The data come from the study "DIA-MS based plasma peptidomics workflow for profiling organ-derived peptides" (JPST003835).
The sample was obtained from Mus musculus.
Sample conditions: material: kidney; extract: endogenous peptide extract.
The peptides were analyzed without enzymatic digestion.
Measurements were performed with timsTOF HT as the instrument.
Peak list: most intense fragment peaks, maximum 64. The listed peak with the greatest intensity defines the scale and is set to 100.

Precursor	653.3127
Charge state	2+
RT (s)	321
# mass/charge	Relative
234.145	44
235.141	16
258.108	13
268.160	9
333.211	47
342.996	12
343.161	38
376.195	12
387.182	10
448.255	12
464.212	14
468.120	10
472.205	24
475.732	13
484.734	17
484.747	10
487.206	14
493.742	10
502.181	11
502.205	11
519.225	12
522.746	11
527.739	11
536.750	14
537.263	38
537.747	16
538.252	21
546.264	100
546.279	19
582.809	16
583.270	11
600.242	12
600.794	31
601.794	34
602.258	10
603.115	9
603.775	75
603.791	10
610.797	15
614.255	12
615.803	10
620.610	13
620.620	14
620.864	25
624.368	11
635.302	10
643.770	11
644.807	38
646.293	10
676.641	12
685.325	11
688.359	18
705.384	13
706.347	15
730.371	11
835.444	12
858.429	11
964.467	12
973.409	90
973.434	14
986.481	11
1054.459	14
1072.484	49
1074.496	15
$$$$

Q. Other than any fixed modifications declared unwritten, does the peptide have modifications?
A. No, there is none to report.

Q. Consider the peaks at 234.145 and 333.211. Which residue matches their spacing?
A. A residue mass of 99.068, that of valine (V), matches the observed gap of 99.066.

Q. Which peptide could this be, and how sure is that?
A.
#1 VDQEEKEDVKS (very strong)

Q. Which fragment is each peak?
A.
- y2, 234.145
- internal-QE, 258.108
- y3, 333.211
- b3, 343.161
- b4, 472.205
- b8²⁺, 487.206
- internal-DQEE, 502.181
- b9-H2O²⁺, 527.739
- b9²⁺, 536.750
- y9-H2O²⁺, 537.263
- y9-NH3²⁺, 537.747
- y9-NH3²⁺ 13C, 538.252
- y9²⁺, 546.264
- b10²⁺, 600.794
- y10²⁺, 603.775
- p-NH3²⁺, 644.807
- y6-NH3, 688.359
- y6, 705.384
- b8, 973.409
- b9-H2O, 1054.459
- b9, 1072.484
- y9-NH3, 1074.496

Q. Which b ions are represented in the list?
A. b3, b4, b8, b9 and b10.

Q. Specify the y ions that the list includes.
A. y2, y3, y6, y9 and y10.

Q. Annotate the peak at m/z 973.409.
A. The peak at m/z 973.409 is the ion b8, which here means the first 8 residues (VDQEEKED), charge 1+.

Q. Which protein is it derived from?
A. ATP synthase peripheral stalk subunit d, mitochondrial (Atp5pd, Q9DCX2), residues 90 to 100.